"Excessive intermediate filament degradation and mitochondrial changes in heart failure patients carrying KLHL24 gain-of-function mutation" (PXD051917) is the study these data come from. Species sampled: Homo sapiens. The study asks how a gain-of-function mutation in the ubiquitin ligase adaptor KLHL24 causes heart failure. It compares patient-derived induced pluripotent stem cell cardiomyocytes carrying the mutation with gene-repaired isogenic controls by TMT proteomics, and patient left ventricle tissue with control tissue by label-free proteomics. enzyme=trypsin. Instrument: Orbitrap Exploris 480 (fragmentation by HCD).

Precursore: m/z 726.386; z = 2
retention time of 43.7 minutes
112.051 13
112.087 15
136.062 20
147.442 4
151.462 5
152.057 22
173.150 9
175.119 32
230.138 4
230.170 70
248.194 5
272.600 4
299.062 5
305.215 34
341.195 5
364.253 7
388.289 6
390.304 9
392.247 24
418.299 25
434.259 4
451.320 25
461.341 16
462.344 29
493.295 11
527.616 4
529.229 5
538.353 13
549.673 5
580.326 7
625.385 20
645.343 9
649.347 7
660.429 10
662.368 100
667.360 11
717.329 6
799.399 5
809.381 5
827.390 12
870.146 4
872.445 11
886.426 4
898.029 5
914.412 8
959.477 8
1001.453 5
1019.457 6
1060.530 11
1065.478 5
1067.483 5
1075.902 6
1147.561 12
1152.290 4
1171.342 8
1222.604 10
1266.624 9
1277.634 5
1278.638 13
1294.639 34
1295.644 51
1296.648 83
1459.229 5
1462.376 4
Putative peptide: (tmtpro)-STSSC(cam)SSK(tmtpro)
Chance of being right: 99%
Molecular formula: C46[13C]14H104N12[15N]4O22S | Monoisotopic mass: 1450.7583 Da | Intensity explained: 23% | Backbone bonds with an ion: 7 of 7 | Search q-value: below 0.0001 | Protein match: Oxysterol-binding protein-related protein 3 (OSBPL3, Q9H4L5) | Precursor neutral mass: 1450.757 Da
Ions assigned:
112.051 13 = ?
112.087 15 = ?
136.062 20 = ?
147.442 4 = ?
151.462 5 = ?
152.057 22 = ?
173.150 9 = ?
175.119 32 = ?
230.138 4 = ?
230.170 70 = ?
248.194 5 = ?
272.600 4 = ?
299.062 5 = ?
305.215 34 = whole tag
341.195 5 = ?
364.253 7 = a1
388.289 6 = ?
390.304 9 = ?
392.247 24 = b1
418.299 25 = ?
434.259 4 = ?
451.320 25 = y1
461.341 16 = ?
462.344 29 = ?
493.295 11 = b2
527.616 4 = ?
529.229 5 = ?
538.353 13 = y2
549.673 5 = ?
580.326 7 = b3
625.385 20 = y3
645.343 9 = ?
649.347 7 = b4-H2O
660.429 10 = ?
662.368 100 = ?
667.360 11 = b4
717.329 6 = ?
799.399 5 = a5
809.381 5 = b5-H2O
827.390 12 = b5
870.146 4 = ?
872.445 11 = y5
886.426 4 = ?
898.029 5 = ?
914.412 8 = ?
959.477 8 = y6
1001.453 5 = b7
1019.457 6 = ?
1060.530 11 = y7
1065.478 5 = ?
1067.483 5 = ?
1075.902 6 = ?
1147.561 12 = ?
1152.290 4 = ?
1171.342 8 = ?
1222.604 10 = ?
1266.624 9 = ?
1277.634 5 = ?
1278.638 13 = ?
1294.639 34 = ?
1295.644 51 = ?
1296.648 83 = ?
1459.229 5 = ?
1462.376 4 = ?